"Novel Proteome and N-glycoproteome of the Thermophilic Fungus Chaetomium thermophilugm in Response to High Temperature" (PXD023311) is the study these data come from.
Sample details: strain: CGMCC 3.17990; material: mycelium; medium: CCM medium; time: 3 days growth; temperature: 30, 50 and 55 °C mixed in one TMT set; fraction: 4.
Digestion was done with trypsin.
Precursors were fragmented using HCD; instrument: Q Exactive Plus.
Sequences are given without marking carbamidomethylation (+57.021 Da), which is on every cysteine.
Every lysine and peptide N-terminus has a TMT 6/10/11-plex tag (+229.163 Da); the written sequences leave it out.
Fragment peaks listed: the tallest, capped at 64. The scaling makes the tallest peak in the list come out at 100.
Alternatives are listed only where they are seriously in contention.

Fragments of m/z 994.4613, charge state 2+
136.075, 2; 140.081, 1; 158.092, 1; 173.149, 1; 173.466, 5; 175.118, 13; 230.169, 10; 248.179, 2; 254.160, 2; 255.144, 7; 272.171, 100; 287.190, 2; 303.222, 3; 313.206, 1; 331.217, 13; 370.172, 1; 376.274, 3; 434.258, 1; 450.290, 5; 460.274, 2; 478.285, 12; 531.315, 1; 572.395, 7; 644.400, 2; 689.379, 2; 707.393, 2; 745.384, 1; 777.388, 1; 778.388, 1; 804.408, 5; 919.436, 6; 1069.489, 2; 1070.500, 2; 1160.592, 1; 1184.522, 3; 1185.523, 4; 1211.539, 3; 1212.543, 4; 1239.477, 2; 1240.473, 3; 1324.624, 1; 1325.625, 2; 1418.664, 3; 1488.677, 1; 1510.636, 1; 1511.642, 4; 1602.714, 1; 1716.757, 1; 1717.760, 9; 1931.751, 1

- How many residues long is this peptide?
  Number of residues: 15.

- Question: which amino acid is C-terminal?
  Arginine (R).

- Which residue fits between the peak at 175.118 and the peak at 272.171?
  The spacing comes out at 97.053. That corresponds to proline (P), residue mass 97.053.

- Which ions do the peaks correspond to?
  Y immonium	136.075
y1-NH3	158.092
y1	175.118
cleaved tag	230.169
y2-H2O	254.160
y2-NH3	255.144
y2	272.171
a1	303.222
b1	331.217
y3-NH3	370.172
a2	450.290
b2-H2O	460.274
b2	478.285
b5	689.379
y6	777.388
b6	804.408
b7	919.436
y8	1069.489
y9	1184.522
y9 isotope	1185.523
b9	1211.539
b10	1324.624
b10 isotope	1325.625
y13	1510.636
b13	1716.757

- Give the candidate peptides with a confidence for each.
  #1 TFPGGN(deam)DYEIYNDPR - 99%

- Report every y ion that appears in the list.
  y1, y2, y6, y8, y9 and y13.